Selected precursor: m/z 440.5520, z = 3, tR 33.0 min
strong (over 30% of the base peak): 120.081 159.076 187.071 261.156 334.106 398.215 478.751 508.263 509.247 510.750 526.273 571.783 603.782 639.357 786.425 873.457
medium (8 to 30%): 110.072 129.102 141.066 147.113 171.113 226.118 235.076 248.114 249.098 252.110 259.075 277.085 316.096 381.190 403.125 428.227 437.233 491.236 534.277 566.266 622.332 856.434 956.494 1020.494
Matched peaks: 147.113 = y1+ +K; 261.156 = y2+ +N; 398.215 = y3+ +H; 526.273 = y4+ +Q; 639.357 = y5+ +L; 786.425 = y6+ +F; 873.457 = y7+ +S; 437.233 = y7++; 1020.494 = y8+ +M[+15.9949]; 510.750 = y8++; 603.782 = y10++ +GE; 171.113 = b2+ +IG; 129.102 = y1-H2O+; 381.190 = y3-NH3+; 508.263 = y4-H2O+; 509.247 = y4-NH3+; 622.332 = y5-NH3+; 856.434 = y7-NH3+; 428.227 = y7-H2O++; 956.494 = y8-CH4SO+; 478.751 = y8-CH4SO++; 566.266 = y9-H2O++; 571.783 = y10-CH4SO++; 159.076 = int GE-CO; 187.071 = int GE; 235.076 = int M[+15.9949]S; 252.110 = int HN; 259.075 = int EM[+15.9949]-H2O; 277.085 = int EM[+15.9949]; 316.096 = int GEM[+15.9949]-H2O; 334.106 = int GEM[+15.9949]; 110.072 = imm. H; 120.081 = imm. F
Hits:
- IGEM[+15.9949]SFLQHNK | 0.99
Mods: oxidation on M4 | Chemical formula: C57H90N16O18S | Calculated mass: 1318.6340 Da | Measured neutral mass: 1318.634 Da | Order not shown by the fragments: none

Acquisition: The biological source of the sample is Homo sapiens. Acquired with HCD fragmentation.